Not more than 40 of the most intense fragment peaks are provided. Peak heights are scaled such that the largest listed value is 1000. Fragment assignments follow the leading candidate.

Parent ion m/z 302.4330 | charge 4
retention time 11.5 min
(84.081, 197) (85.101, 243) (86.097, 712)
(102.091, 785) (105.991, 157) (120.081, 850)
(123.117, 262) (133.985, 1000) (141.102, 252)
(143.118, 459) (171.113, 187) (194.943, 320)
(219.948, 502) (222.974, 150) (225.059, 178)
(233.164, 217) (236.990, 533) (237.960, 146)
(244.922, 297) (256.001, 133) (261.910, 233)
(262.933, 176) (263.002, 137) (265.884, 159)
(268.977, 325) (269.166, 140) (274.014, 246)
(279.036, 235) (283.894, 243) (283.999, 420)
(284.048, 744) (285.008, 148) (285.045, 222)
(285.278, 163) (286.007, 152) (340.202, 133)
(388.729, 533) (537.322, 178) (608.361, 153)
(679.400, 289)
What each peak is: 537.322 y4, 269.166 y4++, 608.361 y5 +A, 679.400 y6 +A, 340.202 y6++, 388.729 y7++ +P, 171.113 b2 +AV, 143.118 a2, 84.081 imm K-NH3, 86.097 imm L/I, 120.081 imm F
Match: AVLFPAAHRPK (0.99)
Modified residues: none | Elemental formula: C57H91N17O12 | Theoretical neutral mass: 1205.7033 Da | Explained intensity: 30% | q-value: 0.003 | Species: Homo sapiens | Order taken from the database: A1-V2, L3-F4, H8-K11

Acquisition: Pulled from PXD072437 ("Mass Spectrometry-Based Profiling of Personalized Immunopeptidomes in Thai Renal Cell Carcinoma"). Organism: Homo sapiens. Protease treatment was omitted before the peptides were measured. Measured on Q Exactive HF.